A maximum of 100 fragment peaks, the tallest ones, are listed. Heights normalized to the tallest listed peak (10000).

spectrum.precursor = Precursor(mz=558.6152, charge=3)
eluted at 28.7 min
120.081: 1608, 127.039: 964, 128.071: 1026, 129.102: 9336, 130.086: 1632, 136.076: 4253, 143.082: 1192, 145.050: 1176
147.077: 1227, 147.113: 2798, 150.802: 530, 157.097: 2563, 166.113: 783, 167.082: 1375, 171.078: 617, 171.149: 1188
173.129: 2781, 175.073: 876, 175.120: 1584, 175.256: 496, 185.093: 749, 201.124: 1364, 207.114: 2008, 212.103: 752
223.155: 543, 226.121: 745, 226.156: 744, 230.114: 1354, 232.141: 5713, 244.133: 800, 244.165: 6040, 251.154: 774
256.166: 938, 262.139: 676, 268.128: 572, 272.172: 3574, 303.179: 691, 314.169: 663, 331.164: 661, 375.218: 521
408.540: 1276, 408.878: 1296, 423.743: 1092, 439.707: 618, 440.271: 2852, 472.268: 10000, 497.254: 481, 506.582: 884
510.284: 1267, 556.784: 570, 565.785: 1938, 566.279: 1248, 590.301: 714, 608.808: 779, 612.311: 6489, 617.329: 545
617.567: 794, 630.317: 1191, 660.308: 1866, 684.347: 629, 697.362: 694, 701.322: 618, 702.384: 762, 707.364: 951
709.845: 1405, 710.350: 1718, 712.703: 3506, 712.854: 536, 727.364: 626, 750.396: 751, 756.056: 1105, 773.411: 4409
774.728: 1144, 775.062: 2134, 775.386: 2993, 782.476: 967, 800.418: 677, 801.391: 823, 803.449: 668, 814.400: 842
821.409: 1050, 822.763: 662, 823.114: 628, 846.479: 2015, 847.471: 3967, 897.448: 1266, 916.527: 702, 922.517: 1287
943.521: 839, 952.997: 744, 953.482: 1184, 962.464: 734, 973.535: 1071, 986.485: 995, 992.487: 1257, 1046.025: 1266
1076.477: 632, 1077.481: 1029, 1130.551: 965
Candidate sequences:
1. GVVVDKDFSHSQMPK - firm, 99%
Modifications: none
Theoretical neutral mass: 1672.8243 Da
Mass error: -0.3 ppm
Matched intensity: 22%
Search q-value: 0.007
Observed mass: 1672.824 Da
Order not shown by the fragments: G1-V2, D5-K6, D7-F8, S11-M13
Fragment ions:
147.11	y1
244.17	y2
590.30	y5
727.36	y6
814.40	y7
1076.48	y9
660.31	y11^2
709.85	y12^2
157.10	b2
256.17	b3
130.09	y1-NH3
226.16	y2-H2O
701.32	y12-NH3^2
129.10	a2
120.08	imm(F)
710.35	y12^2 13C

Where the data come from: Proteolytic enzyme: trypsin. The measurements were made on Q Exactive HF.